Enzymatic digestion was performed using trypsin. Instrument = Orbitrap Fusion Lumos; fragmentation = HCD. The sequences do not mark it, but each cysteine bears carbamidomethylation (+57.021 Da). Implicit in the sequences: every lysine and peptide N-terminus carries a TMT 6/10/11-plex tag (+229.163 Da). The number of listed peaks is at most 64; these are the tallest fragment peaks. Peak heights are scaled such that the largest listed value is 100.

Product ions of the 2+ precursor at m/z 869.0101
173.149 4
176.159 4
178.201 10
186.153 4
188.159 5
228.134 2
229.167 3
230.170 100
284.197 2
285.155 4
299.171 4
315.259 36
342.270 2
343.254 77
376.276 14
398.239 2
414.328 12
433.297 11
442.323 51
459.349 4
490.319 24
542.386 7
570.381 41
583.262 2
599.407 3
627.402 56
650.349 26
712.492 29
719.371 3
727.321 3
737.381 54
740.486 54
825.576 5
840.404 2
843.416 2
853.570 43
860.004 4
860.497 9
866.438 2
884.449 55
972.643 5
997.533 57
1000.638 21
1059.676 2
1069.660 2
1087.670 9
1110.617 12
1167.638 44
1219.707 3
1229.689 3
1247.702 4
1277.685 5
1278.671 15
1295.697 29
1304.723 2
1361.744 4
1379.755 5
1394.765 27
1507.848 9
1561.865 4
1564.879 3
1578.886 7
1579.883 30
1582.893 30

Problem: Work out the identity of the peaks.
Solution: {"228.134": "int VQ", "230.170": "cleaved tag", "284.197": "int GIL", "285.155": "int VQG", "299.171": "int QGI", "315.259": "a1", "343.254": "b1", "376.276": "y1", "398.239": "int VQGI", "414.328": "a2", "433.297": "y2", "442.323": "b2", "490.319": "y3", "542.386": "a3", "570.381": "b3", "599.407": "a4", "627.402": "b4", "650.349": "y4", "712.492": "a5", "719.371": "y5-H2O", "737.381": "y5", "740.486": "b5", "825.576": "a6", "853.570": "b6", "860.004": "precursor-H2O++", "860.497": "precursor-NH3++", "866.438": "y6-H2O", "884.449": "y6", "972.643": "a7", "997.533": "y7", "1000.638": "b7", "1059.676": "a8", "1069.660": "b8-H2O", "1087.670": "b8", "1110.617": "y8", "1167.638": "y9", "1219.707": "a9", "1229.689": "b9-H2O", "1247.702": "b9", "1277.685": "y10-H2O", "1278.671": "y10-NH3", "1295.697": "y10", "1304.723": "b10", "1361.744": "b11", "1394.765": "y11"}

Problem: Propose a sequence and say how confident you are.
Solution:
1) LVQGILFSCGGK | 0.99

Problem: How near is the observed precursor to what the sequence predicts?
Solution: Theoretical m/z 869.0103; mass error -0.2 ppm.